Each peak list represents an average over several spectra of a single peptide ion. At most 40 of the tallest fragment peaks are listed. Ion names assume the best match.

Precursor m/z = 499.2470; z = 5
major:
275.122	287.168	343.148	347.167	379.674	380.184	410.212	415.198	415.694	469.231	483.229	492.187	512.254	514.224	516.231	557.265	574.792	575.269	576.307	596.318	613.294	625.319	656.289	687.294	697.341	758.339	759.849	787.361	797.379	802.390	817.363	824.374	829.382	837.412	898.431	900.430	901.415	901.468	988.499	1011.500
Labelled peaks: [(275.12, "b2+"), (379.67, "b7++"), (380.18, "int(EHI)"), (415.20, "b8++"), (415.69, "b8++ 13C"), (512.25, "y4+"), (516.23, "b5+"), (574.79, "y10++"), (656.29, "y6+"), (758.34, "b7+"), (829.38, "b8+"), (898.43, "y8+"), (900.43, "b9+"), (1011.50, "y9+")]
Best hit: HHPGSIEAAAIMEHILEGSSFMK
How sure: highly likely, 90%
Competing matches: none found
Modifications: none | Chemical formula: C109H170N30O33S2 | Calculated mass: 2491.1988 Da | Explained intensity: 43% | Bond coverage: 10 of 22

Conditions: This one is from Zea mays. These are CID spectra.